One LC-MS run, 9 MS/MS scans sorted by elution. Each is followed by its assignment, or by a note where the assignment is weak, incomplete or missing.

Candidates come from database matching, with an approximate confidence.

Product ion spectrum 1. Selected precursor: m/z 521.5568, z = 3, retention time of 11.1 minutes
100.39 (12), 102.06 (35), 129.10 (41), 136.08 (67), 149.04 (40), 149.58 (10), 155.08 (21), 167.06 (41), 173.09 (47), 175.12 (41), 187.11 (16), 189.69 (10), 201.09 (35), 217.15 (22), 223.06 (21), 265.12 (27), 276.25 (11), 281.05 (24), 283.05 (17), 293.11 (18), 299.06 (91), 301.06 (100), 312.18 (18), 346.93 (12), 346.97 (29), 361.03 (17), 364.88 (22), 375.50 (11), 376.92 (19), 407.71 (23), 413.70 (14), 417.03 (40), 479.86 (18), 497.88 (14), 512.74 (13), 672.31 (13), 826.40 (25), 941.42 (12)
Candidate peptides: no reliable match

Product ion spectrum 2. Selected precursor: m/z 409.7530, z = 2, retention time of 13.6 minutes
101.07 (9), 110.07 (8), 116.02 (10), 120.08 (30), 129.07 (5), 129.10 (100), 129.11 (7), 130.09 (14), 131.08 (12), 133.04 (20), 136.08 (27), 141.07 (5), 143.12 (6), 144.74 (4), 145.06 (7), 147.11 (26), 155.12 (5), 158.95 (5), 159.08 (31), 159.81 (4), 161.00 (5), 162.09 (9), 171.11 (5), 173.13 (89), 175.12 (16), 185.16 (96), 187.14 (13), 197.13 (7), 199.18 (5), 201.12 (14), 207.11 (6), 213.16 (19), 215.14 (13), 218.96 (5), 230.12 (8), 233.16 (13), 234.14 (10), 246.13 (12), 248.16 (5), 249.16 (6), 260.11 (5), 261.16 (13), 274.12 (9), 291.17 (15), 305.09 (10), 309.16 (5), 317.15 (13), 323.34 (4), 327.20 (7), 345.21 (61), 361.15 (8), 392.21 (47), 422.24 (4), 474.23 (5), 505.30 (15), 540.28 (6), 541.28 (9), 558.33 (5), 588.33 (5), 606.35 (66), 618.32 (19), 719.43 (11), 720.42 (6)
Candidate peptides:
1) VITITGSK (99%)
Chemical formula: C36H67N9O12 | Precursor error: +0.6 ppm | Residues the ladder does not order: none
Peak assignments:
mz,ion
147.11,y(1)
234.14,y(2)
291.17,y(3)
392.21,y(4)
505.30,y(5)
606.35,y(6)
719.43,y(7)
213.16,b(2)
129.10,y(1)-18
130.09,y(1)-17
185.16,a(2)

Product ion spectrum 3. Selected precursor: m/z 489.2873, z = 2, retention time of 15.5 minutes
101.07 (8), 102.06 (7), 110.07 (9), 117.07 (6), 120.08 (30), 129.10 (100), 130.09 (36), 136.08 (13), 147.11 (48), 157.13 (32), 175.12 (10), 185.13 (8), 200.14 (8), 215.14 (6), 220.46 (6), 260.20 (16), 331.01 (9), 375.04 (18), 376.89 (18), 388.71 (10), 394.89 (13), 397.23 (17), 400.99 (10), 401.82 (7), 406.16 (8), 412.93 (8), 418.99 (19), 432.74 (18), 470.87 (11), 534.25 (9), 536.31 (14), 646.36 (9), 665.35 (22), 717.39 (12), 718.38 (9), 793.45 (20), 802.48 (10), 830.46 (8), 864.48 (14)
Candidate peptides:
1) LAKEEFLK (95%)
Chemical formula: C46H76N10O13 | Precursor error: +0.7 ppm | Residues the ladder does not order: E5-F6
Peak assignments:
mz,ion
147.11,y(1)
260.20,y(2)
536.31,y(4)
665.35,y(5)
793.45,y(6)
397.23,y(6)(2+)
864.48,y(7)
432.74,y(7)(2+)
185.13,b(2)
718.38,b(6)
129.10,y(1)-18
130.09,y(1)-17
388.71,y(6)-17(2+)
157.13,a(2)
200.14,internal AK
406.16,internal EEF
534.25,internal KEEF
102.06,imm(E)
120.08,imm(F)

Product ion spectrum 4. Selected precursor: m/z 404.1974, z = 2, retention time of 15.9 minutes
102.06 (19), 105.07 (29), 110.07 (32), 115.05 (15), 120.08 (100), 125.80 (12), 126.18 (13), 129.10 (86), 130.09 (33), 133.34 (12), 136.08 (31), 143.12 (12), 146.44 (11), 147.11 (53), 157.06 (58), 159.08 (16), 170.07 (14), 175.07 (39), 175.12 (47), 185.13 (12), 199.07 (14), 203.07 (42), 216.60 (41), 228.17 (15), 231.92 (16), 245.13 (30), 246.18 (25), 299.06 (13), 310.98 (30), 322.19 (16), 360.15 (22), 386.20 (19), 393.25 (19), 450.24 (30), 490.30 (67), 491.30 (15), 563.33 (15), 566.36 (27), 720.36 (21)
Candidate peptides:
1) SDDPFVK (95%)
Chemical formula: C36H54N8O13 | Precursor error: -1.0 ppm | Residues the ladder does not order: none
Peak assignments:
mz,ion
147.11,y(1)
246.18,y(2)
393.25,y(3)
490.30,y(4)
720.36,y(6)
203.07,b(2)
129.10,y(1)-18
130.09,y(1)-17
228.17,y(2)-18
175.07,a(2)
360.15,internal DPF
120.08,imm(F)

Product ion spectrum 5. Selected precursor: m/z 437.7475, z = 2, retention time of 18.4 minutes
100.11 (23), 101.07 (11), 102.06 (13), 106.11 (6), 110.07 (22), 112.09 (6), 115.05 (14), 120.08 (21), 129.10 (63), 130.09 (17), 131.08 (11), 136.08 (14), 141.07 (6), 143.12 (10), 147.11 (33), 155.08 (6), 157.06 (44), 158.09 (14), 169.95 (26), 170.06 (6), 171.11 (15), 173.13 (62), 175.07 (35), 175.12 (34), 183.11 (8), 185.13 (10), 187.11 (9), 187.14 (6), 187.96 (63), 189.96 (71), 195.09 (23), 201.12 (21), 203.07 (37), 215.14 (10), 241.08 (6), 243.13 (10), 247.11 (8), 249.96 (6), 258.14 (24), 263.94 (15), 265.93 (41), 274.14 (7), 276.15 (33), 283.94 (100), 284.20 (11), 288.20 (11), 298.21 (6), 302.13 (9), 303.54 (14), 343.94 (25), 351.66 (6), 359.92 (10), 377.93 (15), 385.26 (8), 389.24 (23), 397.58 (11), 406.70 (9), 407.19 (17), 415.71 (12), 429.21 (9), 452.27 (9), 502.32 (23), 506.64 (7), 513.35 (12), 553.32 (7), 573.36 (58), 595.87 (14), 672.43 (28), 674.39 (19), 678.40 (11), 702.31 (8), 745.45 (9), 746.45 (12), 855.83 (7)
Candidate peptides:
1) SDVALLEK (95%)
Chemical formula: C38H67N9O14 | Precursor error: -0.3 ppm | Residues the ladder does not order: S1-D2
Peak assignments:
mz,ion
147.11,y(1)
276.15,y(2)
389.24,y(3)
502.32,y(4)
573.36,y(5)
672.43,y(6)
203.07,b(2)
302.13,b(3)
129.10,y(1)-18
130.09,y(1)-17
258.14,y(2)-18
175.07,a(2)
274.14,a(3)
284.20,internal VAL
298.21,internal ALL
102.06,imm(E)

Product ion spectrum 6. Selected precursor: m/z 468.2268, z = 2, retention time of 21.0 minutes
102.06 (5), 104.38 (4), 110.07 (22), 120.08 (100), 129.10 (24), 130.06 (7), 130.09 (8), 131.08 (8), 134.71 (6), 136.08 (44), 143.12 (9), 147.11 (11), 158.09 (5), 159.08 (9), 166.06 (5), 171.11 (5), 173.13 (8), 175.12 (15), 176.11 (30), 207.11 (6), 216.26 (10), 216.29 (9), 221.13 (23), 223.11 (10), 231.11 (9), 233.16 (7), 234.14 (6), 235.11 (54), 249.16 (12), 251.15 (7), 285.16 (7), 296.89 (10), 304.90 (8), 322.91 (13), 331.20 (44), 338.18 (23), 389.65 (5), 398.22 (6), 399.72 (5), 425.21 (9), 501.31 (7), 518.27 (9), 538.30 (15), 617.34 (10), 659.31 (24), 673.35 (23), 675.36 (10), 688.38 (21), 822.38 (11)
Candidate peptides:
1) DFGDGLPSK (85%)
2) something unlisted (15%)
Chemical formula: C41H62N10O15 | Precursor error: -0.6 ppm | Residues the ladder does not order: D1-F2, G3-D4, G5-L6
Peak assignments:
mz,ion
147.11,y(1)
234.14,y(2)
331.20,y(3)
501.31,y(5)
673.35,y(7)
129.10,y(1)-18
130.09,y(1)-17
235.11,a(2)
120.08,imm(F)

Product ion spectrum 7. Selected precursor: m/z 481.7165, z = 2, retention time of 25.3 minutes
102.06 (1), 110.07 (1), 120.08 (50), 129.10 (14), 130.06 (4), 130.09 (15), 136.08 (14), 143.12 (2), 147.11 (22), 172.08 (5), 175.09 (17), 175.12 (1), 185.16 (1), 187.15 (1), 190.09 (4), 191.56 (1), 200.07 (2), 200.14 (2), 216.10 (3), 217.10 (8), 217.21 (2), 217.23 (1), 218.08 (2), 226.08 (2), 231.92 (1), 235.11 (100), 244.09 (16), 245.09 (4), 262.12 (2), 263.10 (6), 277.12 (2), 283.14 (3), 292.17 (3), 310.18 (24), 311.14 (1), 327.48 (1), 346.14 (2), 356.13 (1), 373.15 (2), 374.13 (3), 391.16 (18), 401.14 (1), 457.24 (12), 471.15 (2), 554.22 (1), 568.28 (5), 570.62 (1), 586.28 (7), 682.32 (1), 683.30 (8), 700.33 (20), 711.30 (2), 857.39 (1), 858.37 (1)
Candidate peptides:
1) DFNEFYK (90%)
Chemical formula: C46H59N9O14 | Precursor error: +0.3 ppm | Residues the ladder does not order: D1-F2
Peak assignments:
mz,ion
147.11,y(1)
310.18,y(2)
457.24,y(3)
586.28,y(4)
700.33,y(5)
263.10,b(2)
129.10,y(1)-18
130.09,y(1)-17
292.17,y(2)-18
568.28,y(4)-18
682.32,y(5)-18
683.30,y(5)-17
245.09,b(2)-18
235.11,a(2)
216.10,internal NE-28
226.08,internal NE-18
244.09,internal NE
262.12,internal FN
277.12,internal EF
283.14,internal FY-28
311.14,internal FY
391.16,internal FNE
554.22,internal NEFY
102.06,imm(E)
120.08,imm(F)
136.08,imm(Y)

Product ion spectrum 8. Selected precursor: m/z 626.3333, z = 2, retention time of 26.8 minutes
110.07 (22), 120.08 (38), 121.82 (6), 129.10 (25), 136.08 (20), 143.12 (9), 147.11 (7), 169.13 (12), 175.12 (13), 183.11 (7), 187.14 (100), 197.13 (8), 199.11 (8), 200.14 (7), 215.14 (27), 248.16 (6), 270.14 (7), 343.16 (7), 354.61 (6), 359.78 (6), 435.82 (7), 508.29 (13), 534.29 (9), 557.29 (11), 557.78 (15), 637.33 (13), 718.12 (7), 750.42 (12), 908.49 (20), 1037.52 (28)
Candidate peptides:
1) TIESAIEIGYR (98%)
Chemical formula: C55H90N14O19 | Precursor error: +1.1 ppm | Residues the ladder does not order: T1-I2, S4-A5, I8-Y10
Peak assignments:
mz,ion
175.12,y(1)
508.29,y(4)
637.33,y(5)
750.42,y(6)
908.49,y(8)
1037.52,y(9)
215.14,b(2)
197.13,b(2)-18
187.14,a(2)
136.08,imm(Y)

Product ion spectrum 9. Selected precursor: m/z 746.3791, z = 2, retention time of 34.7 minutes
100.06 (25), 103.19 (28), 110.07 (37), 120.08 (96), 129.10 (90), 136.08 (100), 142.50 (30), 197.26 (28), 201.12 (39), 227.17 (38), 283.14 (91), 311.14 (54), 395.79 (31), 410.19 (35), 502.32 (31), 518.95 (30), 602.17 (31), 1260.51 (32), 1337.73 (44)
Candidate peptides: unidentified

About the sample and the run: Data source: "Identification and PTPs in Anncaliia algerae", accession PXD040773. Source organism: Anncaliia algerae. Sample conditions: material: purified polar tubes from germinated spores; extract: total extract: 2.5% SDS with 100 mM DTT. The proteins had been digested by trypsin. The instrument in this experiment was Q Exactive HF; ions were fragmented by HCD.